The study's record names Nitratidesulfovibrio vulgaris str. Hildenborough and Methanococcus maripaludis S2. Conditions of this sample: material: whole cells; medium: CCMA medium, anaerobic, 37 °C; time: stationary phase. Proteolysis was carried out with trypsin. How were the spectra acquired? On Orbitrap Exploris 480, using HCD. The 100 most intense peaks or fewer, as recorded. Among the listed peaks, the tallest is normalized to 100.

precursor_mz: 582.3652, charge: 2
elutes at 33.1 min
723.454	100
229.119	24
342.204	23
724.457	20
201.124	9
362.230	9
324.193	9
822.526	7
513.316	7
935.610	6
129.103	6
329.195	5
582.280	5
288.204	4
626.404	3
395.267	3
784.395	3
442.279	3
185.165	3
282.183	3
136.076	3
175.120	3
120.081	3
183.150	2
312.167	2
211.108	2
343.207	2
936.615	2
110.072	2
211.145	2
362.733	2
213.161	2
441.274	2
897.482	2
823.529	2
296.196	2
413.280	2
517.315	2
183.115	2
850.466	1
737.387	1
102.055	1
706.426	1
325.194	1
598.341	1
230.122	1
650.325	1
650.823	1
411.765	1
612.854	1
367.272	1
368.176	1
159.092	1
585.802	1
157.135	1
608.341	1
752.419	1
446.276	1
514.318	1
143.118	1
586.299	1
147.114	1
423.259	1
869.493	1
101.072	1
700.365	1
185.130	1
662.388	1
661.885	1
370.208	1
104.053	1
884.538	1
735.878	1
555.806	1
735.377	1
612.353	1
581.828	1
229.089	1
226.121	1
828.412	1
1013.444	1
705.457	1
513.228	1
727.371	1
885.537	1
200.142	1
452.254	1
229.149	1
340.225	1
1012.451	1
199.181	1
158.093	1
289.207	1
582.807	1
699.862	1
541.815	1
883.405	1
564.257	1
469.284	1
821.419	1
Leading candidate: EVLVPLAIPGR [very strong, 99%]
Modifications: none
Calculated monoisotopic mass: 1162.7074 Da
Explained intensity: 80%
Cleavages seen: 8 of 10
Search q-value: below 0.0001
Protein: aminomethyltransferase (gcvT, Q72BF2)
Taxon: Nitratidesulfovibrio vulgaris
Precursor neutral mass: 1162.716 Da
Peak identities: 102.055 (a1) | 157.135 (LA-CO internal) | 158.093 (y1-NH3) | 175.120 (y1) | 183.150 (PL-CO internal) | 185.130 (LA internal) | 185.165 (VL-CO internal) | 201.124 (a2) | 211.108 (b2-H2O) | 211.145 (PL internal) | 213.161 (VL internal) | 229.119 (b2) | 230.122 (b2 iso1) | 282.183 (PLA internal) | 312.167 (y3-NH3) | 324.193 (b3-H2O) | 325.194 (b3-H2O iso1) | 329.195 (y3) | 342.204 (b3) | 343.207 (b3 iso1) | 362.230 (y7^2) | 362.733 (y7^2 iso1) | 395.267 (PLAI internal) | 411.765 (y8^2) | 413.280 (a4) | 423.259 (b4-H2O) | 441.274 (b4) | 442.279 (y4) | 513.316 (y5) | 514.318 (y5 iso1) | 626.404 (y6) | 706.426 (y7-NH3) | 723.454 (y7) | 724.457 (y7 iso1) | 822.526 (y8) | 823.529 (y8 iso1) | 935.610 (y9) | 936.615 (y9 iso1)